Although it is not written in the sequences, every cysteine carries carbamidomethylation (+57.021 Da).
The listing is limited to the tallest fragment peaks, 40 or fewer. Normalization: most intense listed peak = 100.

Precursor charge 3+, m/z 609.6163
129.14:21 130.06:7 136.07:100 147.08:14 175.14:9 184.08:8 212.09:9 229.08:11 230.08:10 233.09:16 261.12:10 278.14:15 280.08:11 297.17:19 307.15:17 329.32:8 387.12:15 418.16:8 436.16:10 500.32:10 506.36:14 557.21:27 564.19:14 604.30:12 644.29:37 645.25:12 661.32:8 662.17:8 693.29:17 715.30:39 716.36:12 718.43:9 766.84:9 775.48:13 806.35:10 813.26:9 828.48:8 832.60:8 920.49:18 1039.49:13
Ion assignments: 129.14 [y1-18], 136.07 [Imm-Y], 147.08 [y1], 261.12 [b2-17], 278.14 [b2], 307.15 [y2], 418.16 [y3-18], 436.16 [y3], 564.19 [y4], 604.30 [y10^2+], 661.32 [y11^2+], 693.29 [y5], 718.43 [y12^2+], 766.84 [y13-17^2+ or y13-18^2+], 775.48 [y13^2+], 806.35 [y6], 832.60 [y14^2+], 920.49 [y7]
Possible sequences: {"YNNNNSSLNLEKECK": "99%"}
PTMs: only the fixed ones
Error: +0.3 ppm
Intensity explained: 50%

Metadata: The sample material stems from Plasmodium berghei anka. Sample conditions: strain: ANKA. Fragments were measured at unit resolution, so match them within 0.5 m/z.